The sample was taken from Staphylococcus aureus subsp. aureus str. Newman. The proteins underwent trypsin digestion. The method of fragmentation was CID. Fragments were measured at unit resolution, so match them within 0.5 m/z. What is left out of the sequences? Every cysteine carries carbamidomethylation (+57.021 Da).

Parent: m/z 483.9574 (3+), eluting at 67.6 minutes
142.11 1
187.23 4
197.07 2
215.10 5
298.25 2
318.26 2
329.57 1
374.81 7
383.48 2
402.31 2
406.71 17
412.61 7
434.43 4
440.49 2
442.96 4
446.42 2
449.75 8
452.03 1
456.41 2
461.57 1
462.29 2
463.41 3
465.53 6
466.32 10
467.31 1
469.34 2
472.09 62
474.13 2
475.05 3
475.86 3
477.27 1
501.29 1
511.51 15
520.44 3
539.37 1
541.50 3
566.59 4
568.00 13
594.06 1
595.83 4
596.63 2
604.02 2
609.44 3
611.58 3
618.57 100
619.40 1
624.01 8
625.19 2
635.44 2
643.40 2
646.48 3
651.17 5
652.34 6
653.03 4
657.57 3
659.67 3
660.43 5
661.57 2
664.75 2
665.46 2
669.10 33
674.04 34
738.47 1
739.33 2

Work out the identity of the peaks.
- y4, 520.44
- y5 +H, 657.57
- y7++ +NL, 442.96
- y8++ +H, 511.51
- y9++ +I, 568.00
- y10++ +T, 618.57
- y11++ +T, 669.10
- b2 +LT, 215.10
- b10++, 595.83
- y10-H2O+++, 406.71

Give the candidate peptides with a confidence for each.
LTTIHNLHFLLK (0.99)